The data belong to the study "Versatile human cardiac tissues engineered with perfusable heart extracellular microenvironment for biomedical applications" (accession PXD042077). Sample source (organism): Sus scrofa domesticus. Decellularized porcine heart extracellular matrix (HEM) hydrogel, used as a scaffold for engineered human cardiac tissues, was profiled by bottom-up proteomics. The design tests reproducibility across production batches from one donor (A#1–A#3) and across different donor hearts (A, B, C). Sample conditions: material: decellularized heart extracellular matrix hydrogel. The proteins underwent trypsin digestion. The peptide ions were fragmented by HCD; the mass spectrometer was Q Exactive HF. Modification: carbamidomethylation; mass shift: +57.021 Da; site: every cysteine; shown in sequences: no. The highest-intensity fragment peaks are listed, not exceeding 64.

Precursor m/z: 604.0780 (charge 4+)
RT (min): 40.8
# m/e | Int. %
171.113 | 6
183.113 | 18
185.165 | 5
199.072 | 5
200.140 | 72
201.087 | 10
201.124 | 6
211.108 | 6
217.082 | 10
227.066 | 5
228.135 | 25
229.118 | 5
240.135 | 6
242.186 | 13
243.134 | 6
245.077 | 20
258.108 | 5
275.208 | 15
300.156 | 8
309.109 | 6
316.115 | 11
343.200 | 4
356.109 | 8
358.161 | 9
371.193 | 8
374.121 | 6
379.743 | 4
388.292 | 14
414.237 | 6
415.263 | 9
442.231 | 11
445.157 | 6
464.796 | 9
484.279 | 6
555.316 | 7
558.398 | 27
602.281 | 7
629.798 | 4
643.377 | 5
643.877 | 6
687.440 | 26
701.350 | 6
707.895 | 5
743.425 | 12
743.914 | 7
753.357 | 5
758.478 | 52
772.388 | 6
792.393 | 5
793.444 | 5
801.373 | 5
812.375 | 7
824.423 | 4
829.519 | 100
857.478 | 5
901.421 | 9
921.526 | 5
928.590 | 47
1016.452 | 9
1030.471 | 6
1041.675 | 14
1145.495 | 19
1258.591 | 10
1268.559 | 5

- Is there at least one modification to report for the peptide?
  No, nothing to report.

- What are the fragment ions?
  int VA (171.113), int DT-H2O (199.072), a2 (200.140), int AE (201.087), int LD-CO (201.124), b2-NH3 (211.108), int DT (217.082), int ED-H2O (227.066), b2 (228.135), int LD (229.118), int LK (242.186), int EL (243.134), int ED (245.077), int AEG (258.108), y2 (275.208), int EVA (300.156), int AED (316.115), int EDE-H2O (356.109), int DEL (358.161), int VAAE (371.193), int EDE (374.121), y7^2 (379.743), y3 (388.292), y8^2 (415.263), int AEDE (445.157), y9^2 (464.796), y5 (558.398), y12^2 (643.377), y12^2+i (643.877), y6 (687.440), y13^2 (707.895), y14^2 (743.425), y7 (758.478), b7-NH3 (812.375), y8 (829.519), y16^2 (857.478), y17^2 (921.526), y9 (928.590), y10 (1041.675)

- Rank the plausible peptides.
  NLDTQKEVAEDELVAAEGLLKK
Confidence in the match: 0.99
Other candidates: none in contention

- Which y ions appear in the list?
  y2, y3, y5, y6, y7, y8, y9, y10, y12, y13, y14, y16 and y17.